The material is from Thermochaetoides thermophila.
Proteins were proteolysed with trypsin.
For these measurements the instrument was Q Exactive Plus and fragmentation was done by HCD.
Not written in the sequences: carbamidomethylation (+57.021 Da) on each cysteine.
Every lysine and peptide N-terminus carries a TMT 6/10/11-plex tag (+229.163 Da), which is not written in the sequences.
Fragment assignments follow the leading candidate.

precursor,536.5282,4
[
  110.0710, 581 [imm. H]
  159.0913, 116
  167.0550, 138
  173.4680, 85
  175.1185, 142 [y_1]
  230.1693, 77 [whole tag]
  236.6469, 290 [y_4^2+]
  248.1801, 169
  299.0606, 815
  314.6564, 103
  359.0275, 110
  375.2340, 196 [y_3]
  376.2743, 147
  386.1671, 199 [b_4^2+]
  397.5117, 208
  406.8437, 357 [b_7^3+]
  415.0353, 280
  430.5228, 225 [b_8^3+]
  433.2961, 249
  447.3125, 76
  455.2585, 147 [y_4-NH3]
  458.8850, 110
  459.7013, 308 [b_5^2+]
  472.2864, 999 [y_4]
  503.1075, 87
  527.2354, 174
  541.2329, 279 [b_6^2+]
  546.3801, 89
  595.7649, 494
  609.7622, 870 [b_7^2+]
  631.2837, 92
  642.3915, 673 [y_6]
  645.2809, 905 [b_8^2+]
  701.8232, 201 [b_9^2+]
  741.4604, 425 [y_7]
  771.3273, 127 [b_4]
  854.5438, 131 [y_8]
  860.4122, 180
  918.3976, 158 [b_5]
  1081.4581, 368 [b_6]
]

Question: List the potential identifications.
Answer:
- ECHDFYHALVGLPTVR - confident, 99%

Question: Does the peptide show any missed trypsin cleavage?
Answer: None.

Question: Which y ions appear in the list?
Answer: y1, y3, y4, y6, y7 and y8.